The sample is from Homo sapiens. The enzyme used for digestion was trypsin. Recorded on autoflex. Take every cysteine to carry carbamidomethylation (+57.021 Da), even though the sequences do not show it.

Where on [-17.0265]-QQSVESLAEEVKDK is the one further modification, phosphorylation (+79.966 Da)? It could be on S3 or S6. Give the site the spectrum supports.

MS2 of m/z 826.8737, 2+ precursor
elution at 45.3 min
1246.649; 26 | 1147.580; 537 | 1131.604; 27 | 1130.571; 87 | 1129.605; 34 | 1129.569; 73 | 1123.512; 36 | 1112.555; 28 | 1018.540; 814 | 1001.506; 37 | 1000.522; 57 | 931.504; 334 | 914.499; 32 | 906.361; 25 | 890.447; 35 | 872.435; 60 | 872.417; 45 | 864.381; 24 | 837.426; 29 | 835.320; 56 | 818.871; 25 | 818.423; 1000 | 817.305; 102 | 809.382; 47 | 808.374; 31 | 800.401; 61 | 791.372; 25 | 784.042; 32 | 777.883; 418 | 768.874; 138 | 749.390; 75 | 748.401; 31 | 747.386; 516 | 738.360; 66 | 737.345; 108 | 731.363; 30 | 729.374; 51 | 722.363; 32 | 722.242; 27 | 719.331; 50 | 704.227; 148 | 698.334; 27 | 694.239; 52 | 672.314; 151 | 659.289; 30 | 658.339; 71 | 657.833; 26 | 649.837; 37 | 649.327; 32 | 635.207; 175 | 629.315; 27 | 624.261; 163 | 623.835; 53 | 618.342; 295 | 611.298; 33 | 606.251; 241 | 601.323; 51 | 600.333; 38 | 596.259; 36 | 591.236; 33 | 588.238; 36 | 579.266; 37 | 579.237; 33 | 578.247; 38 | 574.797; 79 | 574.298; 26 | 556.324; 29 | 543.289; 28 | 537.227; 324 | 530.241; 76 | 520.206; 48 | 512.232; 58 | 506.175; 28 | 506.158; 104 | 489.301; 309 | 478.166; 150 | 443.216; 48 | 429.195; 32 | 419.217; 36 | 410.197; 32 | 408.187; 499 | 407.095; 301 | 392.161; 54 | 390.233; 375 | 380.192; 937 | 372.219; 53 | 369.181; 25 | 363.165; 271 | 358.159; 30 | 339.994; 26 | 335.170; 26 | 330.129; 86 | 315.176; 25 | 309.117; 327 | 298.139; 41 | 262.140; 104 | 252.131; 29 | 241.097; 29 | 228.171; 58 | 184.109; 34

b3+ at 407.095, y9+ at 1018.540 and y10+ at 1147.580 can be matched with the modification on S3, but not with it on S6. Position of the modification: S3. Written out: [-17.0265]-QQS[+79.9663]VESLAEEVKDK.

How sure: 0.99
Peaks accounted for: 262.140 is y2+, 390.233 is y3+, 489.301 is y4+, 618.342 is y5+, 747.386 is y6+, 818.423 is y7+, 931.504 is y8+, 1018.540 is y9+, 1147.580 is y10+, 574.298 is y10++, 1246.649 is y11+, 623.835 is y11++, 407.095 is b3+, 506.158 is b4+, 635.207 is b5+, 722.242 is b6+, 835.320 is b7+, 906.361 is b8+, 372.219 is y3-H2O+, 600.333 is y5-H2O+, 601.323 is y5-NH3+, 729.374 is y6-H2O+, 1000.522 is y9-H2O+, 1001.506 is y9-NH3+, 1129.569 is y10-H2O+, 658.339 is y12-H3PO4++, 722.363 is y13-H3PO4++, 309.117 is b3-H3PO4+, 408.187 is b4-H3PO4+, 537.227 is b5-H3PO4+, 624.261 is b6-H3PO4+, 704.227 is b6-H2O+, 737.345 is b7-H3PO4+, 817.305 is b7-H2O+, 808.374 is b8-H3PO4+, 478.166 is a4+, 694.239 is a6+, 777.883 is precursor-H3PO4++, 228.171 is int VK, 330.129 is int AEE, 358.159 is int EEV, 429.195 is int AEEV, 443.216 is int LAEE, 1130.571 is y10-H2O+ isotope